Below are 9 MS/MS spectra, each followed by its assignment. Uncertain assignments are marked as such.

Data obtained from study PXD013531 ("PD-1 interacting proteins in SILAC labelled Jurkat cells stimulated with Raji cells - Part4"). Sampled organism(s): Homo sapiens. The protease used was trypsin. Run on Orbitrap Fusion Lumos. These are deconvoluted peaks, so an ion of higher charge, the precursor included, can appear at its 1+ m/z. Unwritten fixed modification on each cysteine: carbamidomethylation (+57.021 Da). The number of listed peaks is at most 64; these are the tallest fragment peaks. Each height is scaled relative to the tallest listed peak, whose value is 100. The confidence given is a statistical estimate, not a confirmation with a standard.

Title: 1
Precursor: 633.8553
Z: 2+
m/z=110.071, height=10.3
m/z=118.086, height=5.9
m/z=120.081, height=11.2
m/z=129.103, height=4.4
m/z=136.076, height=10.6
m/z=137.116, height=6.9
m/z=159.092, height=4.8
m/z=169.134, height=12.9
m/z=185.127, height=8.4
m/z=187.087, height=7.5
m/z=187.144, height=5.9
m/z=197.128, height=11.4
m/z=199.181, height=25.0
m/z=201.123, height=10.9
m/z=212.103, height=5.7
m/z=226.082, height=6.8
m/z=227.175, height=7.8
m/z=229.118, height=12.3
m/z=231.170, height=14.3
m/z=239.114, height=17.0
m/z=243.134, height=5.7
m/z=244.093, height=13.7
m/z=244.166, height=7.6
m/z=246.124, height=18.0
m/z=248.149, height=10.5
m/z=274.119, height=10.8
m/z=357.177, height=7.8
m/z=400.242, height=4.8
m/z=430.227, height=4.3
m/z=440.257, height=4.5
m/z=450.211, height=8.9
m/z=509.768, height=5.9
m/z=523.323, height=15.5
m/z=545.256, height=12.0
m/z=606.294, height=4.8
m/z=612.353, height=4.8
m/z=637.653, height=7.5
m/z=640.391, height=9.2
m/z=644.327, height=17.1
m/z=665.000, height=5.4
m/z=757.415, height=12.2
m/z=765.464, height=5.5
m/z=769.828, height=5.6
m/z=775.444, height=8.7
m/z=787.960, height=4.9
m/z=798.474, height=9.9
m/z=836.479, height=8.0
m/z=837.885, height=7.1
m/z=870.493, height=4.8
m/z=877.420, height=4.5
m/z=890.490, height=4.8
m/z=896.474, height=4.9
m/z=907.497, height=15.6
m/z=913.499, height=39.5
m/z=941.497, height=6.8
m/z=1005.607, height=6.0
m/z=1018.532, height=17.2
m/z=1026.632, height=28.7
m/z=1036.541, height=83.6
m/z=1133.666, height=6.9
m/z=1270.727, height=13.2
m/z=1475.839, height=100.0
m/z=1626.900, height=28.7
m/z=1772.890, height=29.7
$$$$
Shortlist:
- EK[+8.0142]LEATINELV | 0.65
- other | 0.35
Annotation: y1 = 118.086; y2 = 231.170; b8 = 907.497; b9 = 1036.541; b2-H2O = 248.149; b7-H2O = 775.444; b9-H2O = 1018.532; b9-H2O++ = 509.768

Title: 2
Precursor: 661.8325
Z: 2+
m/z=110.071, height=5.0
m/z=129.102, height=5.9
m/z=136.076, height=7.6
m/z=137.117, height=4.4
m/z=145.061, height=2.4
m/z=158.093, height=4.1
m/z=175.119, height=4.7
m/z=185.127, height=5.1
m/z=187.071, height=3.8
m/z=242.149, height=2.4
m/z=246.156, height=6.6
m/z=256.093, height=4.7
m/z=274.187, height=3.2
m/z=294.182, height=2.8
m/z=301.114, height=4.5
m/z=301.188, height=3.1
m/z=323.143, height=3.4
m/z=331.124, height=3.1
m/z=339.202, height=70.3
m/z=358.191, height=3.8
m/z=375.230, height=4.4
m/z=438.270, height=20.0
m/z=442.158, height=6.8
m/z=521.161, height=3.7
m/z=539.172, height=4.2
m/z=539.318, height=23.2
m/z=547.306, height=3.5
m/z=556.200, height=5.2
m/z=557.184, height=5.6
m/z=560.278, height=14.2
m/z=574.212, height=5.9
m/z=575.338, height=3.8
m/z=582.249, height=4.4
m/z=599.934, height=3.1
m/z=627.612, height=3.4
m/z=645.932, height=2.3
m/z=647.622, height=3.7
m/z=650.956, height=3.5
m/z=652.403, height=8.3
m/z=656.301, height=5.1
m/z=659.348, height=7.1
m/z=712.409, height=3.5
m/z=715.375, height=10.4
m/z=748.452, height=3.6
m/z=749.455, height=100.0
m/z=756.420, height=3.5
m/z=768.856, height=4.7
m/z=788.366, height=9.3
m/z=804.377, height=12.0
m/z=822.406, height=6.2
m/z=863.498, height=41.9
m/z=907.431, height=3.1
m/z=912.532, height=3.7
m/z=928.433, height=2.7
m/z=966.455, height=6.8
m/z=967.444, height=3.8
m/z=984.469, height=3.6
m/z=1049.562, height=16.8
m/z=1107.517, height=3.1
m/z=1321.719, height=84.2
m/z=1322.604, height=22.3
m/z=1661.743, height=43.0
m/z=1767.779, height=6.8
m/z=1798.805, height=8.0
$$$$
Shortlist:
- GSEGENPLTVPGR[+10.0083] | 0.99
Monoisotopic mass: 1321.6502 Da | Explained intensity: 50% | Cleavages seen: 11 of 12
Annotation: y1 = 185.127; y2 = 242.149; y3 = 339.202; y4 = 438.270; y5 = 539.318; y6 = 652.403; y7 = 749.455; y7++ = 375.230; y8 = 863.498; y10 = 1049.562; b2 = 145.061; b4 = 331.124; b6 = 574.212; b10 = 984.469; b3-H2O = 256.093; b5-H2O = 442.158; b6-H2O = 556.200; b6-NH3 = 557.184; b10-H2O = 966.455; b10-NH3 = 967.444; internal EG = 187.071; internal GEN = 301.114

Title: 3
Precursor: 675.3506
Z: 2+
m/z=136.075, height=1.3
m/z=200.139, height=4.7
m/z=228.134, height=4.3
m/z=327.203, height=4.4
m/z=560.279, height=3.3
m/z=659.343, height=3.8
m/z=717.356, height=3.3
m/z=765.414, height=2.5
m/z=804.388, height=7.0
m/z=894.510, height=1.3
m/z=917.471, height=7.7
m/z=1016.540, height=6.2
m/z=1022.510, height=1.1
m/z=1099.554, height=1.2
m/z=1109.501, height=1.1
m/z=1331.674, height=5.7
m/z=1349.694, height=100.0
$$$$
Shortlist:
- R[+10.0083]CEPIAMTVPR[+10.0083] | 0.45
- other | 0.55
Annotation: y8 = 894.510; p = 1349.694

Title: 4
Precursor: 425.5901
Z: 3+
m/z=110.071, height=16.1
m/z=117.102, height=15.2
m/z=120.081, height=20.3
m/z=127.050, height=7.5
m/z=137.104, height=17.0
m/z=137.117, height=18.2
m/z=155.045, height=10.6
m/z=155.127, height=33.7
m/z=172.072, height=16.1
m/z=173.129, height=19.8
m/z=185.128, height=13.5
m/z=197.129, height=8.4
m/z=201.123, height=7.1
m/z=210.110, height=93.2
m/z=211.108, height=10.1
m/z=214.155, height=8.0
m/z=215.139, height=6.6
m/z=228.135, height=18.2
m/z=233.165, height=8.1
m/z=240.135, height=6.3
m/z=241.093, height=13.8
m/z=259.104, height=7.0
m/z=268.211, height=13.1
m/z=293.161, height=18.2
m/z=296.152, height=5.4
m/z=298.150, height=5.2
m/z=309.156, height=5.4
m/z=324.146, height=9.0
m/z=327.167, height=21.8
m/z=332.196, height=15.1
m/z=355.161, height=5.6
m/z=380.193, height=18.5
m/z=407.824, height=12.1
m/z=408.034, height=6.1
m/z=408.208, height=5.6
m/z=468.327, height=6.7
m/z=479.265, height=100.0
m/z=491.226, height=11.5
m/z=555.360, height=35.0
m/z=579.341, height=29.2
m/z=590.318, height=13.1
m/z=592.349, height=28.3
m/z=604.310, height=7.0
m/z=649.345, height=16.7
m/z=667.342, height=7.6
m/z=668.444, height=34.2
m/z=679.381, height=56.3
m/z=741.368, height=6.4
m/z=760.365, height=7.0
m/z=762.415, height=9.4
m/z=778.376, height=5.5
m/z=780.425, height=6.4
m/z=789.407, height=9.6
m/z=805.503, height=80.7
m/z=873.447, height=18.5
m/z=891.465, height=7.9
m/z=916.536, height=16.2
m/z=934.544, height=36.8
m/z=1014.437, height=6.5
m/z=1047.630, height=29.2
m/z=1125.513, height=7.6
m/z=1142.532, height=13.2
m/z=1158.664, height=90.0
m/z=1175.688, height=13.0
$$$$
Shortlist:
- VQIEHISSLIK[+8.0142] | 0.99
Monoisotopic mass: 1273.7485 Da | Explained intensity: 41% | Cleavages seen: 9 of 10
Annotation: y1 = 155.127; y2 = 268.211; y4 = 468.327; y5 = 555.360; y6 = 668.444; y7 = 805.503; y8 = 934.544; y9 = 1047.630; y10 = 1175.688; b2 = 228.135; y1-H2O = 137.117; y8-H2O = 916.536; y10-NH3 = 1158.664; y10-H2O++ = 579.341; b2-NH3 = 211.108; internal IEH = 380.193; immonium H = 110.071

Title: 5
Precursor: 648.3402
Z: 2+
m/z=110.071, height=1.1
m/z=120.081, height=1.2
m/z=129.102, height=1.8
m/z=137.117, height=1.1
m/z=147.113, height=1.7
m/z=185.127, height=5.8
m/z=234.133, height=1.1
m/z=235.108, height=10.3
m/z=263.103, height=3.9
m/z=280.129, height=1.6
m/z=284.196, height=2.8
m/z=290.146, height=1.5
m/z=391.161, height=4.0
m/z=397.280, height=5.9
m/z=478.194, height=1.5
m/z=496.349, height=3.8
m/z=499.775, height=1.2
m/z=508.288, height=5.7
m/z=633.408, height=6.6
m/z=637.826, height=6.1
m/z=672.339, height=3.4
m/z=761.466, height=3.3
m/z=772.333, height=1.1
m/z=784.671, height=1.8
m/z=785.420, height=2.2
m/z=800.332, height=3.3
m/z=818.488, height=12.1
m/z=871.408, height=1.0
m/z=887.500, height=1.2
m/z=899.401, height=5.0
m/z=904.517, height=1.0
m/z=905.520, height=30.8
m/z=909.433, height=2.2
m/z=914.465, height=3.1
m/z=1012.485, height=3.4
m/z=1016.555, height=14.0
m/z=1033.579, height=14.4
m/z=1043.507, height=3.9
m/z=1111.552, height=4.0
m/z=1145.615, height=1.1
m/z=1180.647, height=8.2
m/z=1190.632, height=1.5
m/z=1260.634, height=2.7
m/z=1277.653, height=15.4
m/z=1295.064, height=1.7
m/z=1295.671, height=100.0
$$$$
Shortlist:
- DFQSGQHVIVR[+10.0083] | 0.99
Monoisotopic mass: 1294.6658 Da | Explained intensity: 82% | Cleavages seen: 10 of 10
Annotation: y1 = 185.127; y2 = 284.196; y3 = 397.280; y4 = 496.349; y5 = 633.408; y6 = 761.466; y7 = 818.488; y8 = 905.520; y9 = 1033.579; y10 = 1180.647; b2 = 263.103; b3 = 391.161; b4 = 478.194; b7 = 800.332; b8 = 899.401; b9 = 1012.485; b10 = 1111.552; y9-NH3 = 1016.555; y9-H2O++ = 508.288; a2 = 235.108; a7 = 772.333; a8 = 871.408; p = 1295.671; immonium H = 110.071; immonium F = 120.081

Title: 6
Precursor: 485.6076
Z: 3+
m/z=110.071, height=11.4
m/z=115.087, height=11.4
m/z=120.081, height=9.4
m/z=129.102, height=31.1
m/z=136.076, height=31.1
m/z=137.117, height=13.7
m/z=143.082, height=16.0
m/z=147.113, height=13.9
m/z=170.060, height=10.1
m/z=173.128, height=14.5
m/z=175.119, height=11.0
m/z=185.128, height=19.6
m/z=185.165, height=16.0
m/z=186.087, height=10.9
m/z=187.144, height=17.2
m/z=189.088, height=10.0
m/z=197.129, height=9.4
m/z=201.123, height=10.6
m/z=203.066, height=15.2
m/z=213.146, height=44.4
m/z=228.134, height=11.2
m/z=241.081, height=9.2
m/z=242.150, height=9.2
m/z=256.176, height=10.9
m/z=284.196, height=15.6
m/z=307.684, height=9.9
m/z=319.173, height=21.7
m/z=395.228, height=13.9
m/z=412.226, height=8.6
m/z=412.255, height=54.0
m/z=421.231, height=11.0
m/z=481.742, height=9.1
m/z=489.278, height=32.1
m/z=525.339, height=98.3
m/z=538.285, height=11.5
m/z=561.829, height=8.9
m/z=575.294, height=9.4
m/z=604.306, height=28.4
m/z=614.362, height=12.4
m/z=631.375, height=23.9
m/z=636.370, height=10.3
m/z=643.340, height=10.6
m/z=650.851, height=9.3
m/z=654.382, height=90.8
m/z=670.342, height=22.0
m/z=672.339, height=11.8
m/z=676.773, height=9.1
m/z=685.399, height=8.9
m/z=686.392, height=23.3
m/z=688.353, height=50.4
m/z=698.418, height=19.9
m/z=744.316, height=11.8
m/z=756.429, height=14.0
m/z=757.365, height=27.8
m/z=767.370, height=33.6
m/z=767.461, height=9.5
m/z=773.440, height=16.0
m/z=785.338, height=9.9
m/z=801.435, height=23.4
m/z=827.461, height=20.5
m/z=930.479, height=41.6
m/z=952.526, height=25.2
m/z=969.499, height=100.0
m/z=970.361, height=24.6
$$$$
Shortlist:
- K[+8.0142]PHTESLELQVR[+10.0083] | 0.99
Monoisotopic mass: 1453.8008 Da | Explained intensity: 36% | Cleavages seen: 6 of 11
Annotation: y1 = 185.128; y2 = 284.196; y3 = 412.255; y4 = 525.339; y5 = 654.382; y6 = 767.461; b6 = 688.353; b7 = 801.435; b8 = 930.479; y3-NH3 = 395.228; y5-H2O = 636.370; y11-H2O++ = 650.851; b6-H2O = 670.342; a7 = 773.440; immonium H = 110.071

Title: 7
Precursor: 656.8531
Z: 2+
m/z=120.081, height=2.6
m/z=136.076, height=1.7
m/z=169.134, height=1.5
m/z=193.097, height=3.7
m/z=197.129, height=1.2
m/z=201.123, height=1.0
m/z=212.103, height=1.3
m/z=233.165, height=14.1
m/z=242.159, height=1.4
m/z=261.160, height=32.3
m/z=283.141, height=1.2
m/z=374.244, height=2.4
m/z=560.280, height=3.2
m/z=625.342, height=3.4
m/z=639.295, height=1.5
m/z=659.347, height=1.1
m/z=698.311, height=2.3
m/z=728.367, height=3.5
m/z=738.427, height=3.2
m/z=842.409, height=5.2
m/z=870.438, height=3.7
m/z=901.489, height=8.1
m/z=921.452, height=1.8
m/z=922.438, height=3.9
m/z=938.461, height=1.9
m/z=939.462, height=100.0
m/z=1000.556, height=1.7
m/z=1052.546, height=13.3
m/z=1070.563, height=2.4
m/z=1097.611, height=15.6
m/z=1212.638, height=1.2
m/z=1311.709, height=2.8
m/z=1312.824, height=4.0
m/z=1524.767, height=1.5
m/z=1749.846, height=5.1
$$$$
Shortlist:
- FLIPNASQAESK[+8.0142] | 0.90
Monoisotopic mass: 1311.6914 Da | Explained intensity: 72% | Cleavages seen: 5 of 11
Annotation: y2 = 242.159; y7 = 728.367; y8 = 842.409; y9 = 939.462; y10 = 1052.546; b2 = 261.160; b3 = 374.244; y9-H2O = 921.452; y9-NH3 = 922.438; a2 = 233.165; internal PN = 212.103; internal PNA = 283.141; immonium F = 120.081

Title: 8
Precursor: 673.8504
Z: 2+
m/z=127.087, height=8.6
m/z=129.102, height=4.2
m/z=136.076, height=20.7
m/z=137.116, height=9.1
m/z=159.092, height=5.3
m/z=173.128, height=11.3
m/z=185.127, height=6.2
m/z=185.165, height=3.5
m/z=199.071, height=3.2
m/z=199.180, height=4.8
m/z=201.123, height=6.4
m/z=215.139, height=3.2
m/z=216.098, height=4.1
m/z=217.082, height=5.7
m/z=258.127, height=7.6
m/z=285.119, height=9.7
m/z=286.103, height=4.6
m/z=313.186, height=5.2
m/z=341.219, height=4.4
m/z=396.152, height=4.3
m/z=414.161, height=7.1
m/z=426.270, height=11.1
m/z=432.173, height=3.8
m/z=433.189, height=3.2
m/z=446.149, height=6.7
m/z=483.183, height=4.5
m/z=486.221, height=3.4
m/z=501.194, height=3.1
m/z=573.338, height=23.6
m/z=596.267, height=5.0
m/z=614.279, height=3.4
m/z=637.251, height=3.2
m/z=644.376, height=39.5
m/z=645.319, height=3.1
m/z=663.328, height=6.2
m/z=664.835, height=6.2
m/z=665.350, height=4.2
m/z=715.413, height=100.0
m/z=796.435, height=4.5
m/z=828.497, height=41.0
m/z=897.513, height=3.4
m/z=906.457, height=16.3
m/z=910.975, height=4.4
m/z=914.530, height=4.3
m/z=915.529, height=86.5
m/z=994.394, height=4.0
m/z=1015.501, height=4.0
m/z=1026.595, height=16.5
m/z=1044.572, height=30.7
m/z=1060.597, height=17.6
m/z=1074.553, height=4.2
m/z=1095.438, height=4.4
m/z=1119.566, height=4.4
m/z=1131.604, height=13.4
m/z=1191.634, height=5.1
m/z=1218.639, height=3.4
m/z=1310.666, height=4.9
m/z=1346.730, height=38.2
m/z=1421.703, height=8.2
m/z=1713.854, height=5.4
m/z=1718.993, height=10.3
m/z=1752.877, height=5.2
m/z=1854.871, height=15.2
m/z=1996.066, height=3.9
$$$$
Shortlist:
- AGSSESIAAFIQR[+10.0083] | 0.99
Monoisotopic mass: 1345.6865 Da | Explained intensity: 58% | Cleavages seen: 11 of 12
Annotation: y1 = 185.127; y2 = 313.186; y3 = 426.270; y4 = 573.338; y5 = 644.376; y6 = 715.413; y7 = 828.497; y8 = 915.529; y9 = 1044.572; y10 = 1131.604; y11 = 1218.639; b3 = 216.098; b5 = 432.173; y8-H2O = 897.513; b4-H2O = 285.119; b5-H2O = 414.161; b6-H2O = 501.194; b7-H2O = 614.279; internal SI-CO = 173.128; internal SE-H2O = 199.071; internal SI = 201.123; internal SE = 217.082

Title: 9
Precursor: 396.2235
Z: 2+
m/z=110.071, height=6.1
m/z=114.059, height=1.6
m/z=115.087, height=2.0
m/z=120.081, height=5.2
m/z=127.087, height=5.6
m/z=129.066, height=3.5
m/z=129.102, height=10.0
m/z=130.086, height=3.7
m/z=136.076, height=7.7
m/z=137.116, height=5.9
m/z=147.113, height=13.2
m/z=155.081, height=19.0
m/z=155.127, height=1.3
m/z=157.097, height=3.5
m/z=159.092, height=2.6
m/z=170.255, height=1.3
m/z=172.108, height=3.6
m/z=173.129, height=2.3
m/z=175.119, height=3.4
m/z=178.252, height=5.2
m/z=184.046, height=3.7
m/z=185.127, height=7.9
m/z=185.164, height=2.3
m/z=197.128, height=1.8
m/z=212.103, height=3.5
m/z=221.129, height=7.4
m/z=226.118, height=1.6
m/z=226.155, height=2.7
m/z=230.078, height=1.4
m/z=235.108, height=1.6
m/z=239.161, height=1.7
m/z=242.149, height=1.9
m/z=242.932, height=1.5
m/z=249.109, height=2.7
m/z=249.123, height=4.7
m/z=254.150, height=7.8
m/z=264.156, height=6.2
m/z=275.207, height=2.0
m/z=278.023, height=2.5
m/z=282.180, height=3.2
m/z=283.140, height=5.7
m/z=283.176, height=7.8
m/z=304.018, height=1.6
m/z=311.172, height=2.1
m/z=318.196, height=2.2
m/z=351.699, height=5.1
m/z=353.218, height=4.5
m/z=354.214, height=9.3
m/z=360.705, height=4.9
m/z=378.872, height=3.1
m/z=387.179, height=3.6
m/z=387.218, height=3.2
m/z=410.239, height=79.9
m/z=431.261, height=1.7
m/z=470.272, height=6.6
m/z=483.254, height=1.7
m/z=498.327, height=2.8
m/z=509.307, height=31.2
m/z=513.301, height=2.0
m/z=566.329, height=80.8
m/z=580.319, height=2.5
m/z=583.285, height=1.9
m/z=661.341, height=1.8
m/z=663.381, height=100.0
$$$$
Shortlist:
- AGPGVGAPR[+10.0083] | 0.99
Monoisotopic mass: 790.4325 Da | Explained intensity: 70% | Cleavages seen: 8 of 8
Annotation: y1 = 185.127; y2 = 282.180; y3 = 353.218; y4 = 410.239; y5 = 509.307; y6 = 566.329; y7 = 663.381; y8++ = 360.705; b2 = 129.066; b3 = 226.118; b4 = 283.140; p-H2O++ = 387.218; internal GP-CO = 127.087; internal GV-CO = 129.102; internal GP = 155.081; internal GV = 157.097; internal GPG = 212.103; internal PGV = 254.150; internal GPGV = 311.172